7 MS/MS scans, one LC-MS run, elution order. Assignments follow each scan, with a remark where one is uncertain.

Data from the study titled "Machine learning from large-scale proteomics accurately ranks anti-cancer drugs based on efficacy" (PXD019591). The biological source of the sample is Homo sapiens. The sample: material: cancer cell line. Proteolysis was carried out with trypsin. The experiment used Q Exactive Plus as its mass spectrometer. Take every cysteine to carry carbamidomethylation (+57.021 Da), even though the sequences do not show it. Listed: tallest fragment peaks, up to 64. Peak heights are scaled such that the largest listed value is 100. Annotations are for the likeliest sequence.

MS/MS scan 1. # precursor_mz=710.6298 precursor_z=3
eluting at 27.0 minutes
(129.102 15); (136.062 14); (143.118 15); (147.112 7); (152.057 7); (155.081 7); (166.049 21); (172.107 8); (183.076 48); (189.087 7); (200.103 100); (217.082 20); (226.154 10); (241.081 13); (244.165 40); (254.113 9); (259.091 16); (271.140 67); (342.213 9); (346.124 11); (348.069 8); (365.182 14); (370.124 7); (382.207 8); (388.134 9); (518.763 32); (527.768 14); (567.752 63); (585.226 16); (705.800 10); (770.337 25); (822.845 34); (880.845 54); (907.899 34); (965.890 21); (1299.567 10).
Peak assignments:
y1 147.112
y2 244.165
y5 585.226
y7 770.337
y15 2+ 880.845
y17 2+ 965.890
b2 200.103
b3 271.140
y1-H2O 129.102
y2-H2O 226.154
b2-NH3 183.076
b3-NH3 254.113
a2 172.107
int(SE-CO) 189.087
int(SE) 217.082
int(EE-H2O) 241.081
int(EE) 259.091
int(SEE) 346.124
int(EEE-H2O) 370.124
int(EEE) 388.134
Ranking:
  AQAVSEEEEEEEGKSSS(ph)PK (confidence 65%)
  AQAVSEEEEEEEGKS(ph)SSPK (confidence 15%)
  AQAVSEEEEEEEGKSS(ph)SPK (confidence 10%)

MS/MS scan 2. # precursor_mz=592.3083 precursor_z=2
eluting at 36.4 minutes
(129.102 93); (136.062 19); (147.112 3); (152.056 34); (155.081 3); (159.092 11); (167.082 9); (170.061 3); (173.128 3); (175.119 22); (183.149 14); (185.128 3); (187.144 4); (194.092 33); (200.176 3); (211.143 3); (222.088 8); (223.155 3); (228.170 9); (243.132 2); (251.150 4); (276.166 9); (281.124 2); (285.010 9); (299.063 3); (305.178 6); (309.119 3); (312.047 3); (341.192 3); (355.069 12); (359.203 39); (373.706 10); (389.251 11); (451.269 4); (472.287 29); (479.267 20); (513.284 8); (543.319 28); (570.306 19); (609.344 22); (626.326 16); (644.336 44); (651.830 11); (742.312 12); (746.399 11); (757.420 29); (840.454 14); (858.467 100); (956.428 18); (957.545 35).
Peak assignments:
y1 175.119
y2 276.166
y3 389.251
y6 742.312
b2 228.170
y4-H3PO4 472.287
y6-H3PO4 644.336
y7-H3PO4 757.420
y8-H3PO4 858.467
y9-H3PO4 2+ 479.267
b2-NH3 211.143
a2 200.176
precursor-H3PO4 2+ 543.319
Ranking:
  KVTLGDT(ph)LTR (confidence 99%)
Error: +0.9 ppm

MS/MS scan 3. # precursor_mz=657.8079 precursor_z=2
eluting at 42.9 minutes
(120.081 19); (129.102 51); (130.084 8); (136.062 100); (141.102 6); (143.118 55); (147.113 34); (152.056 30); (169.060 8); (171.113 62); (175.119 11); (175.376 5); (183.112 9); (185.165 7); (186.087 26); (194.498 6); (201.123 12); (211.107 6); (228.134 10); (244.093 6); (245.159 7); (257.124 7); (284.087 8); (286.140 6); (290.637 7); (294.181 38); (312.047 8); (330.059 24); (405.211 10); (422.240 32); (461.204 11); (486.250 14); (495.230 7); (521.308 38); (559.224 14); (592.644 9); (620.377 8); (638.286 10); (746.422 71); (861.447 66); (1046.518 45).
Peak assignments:
y1 147.113
y2 294.181
y3 422.240
y4 521.308
y5 620.377
b2 171.113
b3 228.134
y1-H2O 129.102
y1-NH3 130.084
y3-NH3 405.211
y7-H3PO4 746.422
y8-H3PO4 861.447
y10-H3PO4 1046.518
a2 143.118
int(GQ) 186.087
int(QD) 244.093
int(AGQ) 257.124
immonium F 120.081
Ranking:
  VAGQDGS(ph)VVQFK (confidence 99%)
Error: -0.3 ppm

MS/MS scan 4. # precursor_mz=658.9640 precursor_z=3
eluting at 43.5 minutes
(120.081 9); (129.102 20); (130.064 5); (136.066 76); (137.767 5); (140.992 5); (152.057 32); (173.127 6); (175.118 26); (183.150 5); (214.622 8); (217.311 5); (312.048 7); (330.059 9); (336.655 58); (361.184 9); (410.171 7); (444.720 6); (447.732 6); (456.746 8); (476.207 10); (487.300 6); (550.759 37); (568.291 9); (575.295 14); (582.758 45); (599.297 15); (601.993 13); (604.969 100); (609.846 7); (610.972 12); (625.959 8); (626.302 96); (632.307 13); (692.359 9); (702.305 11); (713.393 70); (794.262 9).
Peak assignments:
y1 175.118
y4 487.300
y6 713.393
b3 2+ 214.622
b5 2+ 336.655
b6 2+ 410.171
b9-H3PO4 2+ 582.758
precursor-H3PO4 3+ 626.302
Ranking:
  RRDEDM(ox)LYS(ph)PELAQR (confidence 90%)
Error: +1.8 ppm

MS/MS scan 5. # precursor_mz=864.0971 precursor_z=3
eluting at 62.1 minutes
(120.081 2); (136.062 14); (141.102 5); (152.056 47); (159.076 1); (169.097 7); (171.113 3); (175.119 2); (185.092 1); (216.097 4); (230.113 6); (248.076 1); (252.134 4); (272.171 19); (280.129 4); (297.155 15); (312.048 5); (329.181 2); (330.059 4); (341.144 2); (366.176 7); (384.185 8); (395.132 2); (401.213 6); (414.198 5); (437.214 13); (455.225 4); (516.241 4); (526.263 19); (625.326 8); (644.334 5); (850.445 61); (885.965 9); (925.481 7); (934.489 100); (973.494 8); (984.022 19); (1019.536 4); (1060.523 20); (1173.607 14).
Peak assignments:
y1 175.119
y2 272.171
y3 401.213
y4 516.241
y5 644.334
y8 973.494
y9 1060.523
y10 1173.607
y15 2+ 850.445
y16 2+ 885.965
y17 2+ 934.489
y18 2+ 984.022
y19 2+ 1019.536
b3 395.132
y17-H2O 2+ 925.481
b2-H3PO4 169.097
b3-H3PO4 297.155
b4-H3PO4 384.185
b5-H3PO4 455.225
b6-H3PO4 526.263
b7-H3PO4 625.326
int(SA) 159.076
int(AV) 171.113
int(QS) 216.097
int(SAA) 230.113
int(SQL) 329.181
int(PTSQ) 414.198
Ranking:
  S(ph)VQSAAVPAPTSQLLSSLEKDEPR (confidence 99%)
Error: +0.3 ppm

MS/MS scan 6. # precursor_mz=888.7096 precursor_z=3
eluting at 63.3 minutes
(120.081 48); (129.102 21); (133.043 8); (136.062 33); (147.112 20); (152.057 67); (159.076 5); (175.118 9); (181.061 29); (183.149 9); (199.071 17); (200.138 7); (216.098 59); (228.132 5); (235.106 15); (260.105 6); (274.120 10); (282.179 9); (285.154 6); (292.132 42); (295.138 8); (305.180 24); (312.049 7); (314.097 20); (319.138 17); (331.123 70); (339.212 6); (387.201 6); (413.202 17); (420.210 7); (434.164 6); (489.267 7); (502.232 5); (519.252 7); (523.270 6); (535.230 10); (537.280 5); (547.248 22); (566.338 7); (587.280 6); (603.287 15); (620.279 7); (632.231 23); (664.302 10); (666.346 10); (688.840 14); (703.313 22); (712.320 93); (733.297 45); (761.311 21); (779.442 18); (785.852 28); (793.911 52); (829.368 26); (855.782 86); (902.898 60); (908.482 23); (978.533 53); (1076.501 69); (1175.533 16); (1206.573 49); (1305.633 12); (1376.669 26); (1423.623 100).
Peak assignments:
y1 147.112
y3 305.180
y4 420.210
y5 535.230
y13 2+ 761.311
b2 216.098
b3 331.123
y1-H2O 129.102
y2-H2O 200.138
y7-H3PO4 733.297
y11-H3PO4 2+ 620.279
y13-H3PO4 1423.623
y13-H3PO4 2+ 712.320
y14-H3PO4 2+ 785.852
y15-H3PO4 2+ 829.368
y16-H3PO4 2+ 902.898
b2-NH3 199.071
b3-NH3 314.097
b6-NH3 632.231
int(SA) 159.076
int(NL) 228.132
int(FS) 235.106
int(GNL) 285.154
int(FGN) 319.138
int(DFGN) 434.164
immonium F 120.081
Ranking:
  SQDFGNLFSFPSYSQKS(ph)EDDSAK (confidence 95%)
Error: +0.2 ppm

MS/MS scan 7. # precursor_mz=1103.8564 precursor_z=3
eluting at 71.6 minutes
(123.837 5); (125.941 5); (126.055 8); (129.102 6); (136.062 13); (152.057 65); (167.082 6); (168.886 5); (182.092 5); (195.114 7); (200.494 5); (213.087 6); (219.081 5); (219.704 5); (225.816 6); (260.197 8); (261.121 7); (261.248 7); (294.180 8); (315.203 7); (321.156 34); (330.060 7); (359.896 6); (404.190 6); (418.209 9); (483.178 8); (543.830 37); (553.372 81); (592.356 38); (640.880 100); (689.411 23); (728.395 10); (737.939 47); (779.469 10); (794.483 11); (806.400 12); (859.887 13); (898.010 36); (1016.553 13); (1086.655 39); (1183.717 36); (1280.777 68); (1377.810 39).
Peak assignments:
y2 260.197
y5 553.372
y7 779.469
y10 1086.655
y10 2+ 543.830
y11 1183.717
y11 2+ 592.356
y12 1280.777
y12 2+ 640.880
y13 1377.810
y13 2+ 689.411
y14 2+ 737.939
b2 261.121
y1-H2O 129.102
y18-H3PO4 2+ 898.010
int(PP) 195.114
int(PPV) 294.180
Ranking:
  YPLCS(ph)ADAAVSTTPPGS(ph)PPPPPPLPEPPVLK (confidence 25%)
  YPLCSADAAVSTT(ph)PPGS(ph)PPPPPPLPEPPVLK (confidence 25%)
  YPLCSADAAVS(ph)TTPPGS(ph)PPPPPPLPEPPVLK (confidence 25%)
  YPLCSADAAVST(ph)TPPGS(ph)PPPPPPLPEPPVLK (confidence 10%)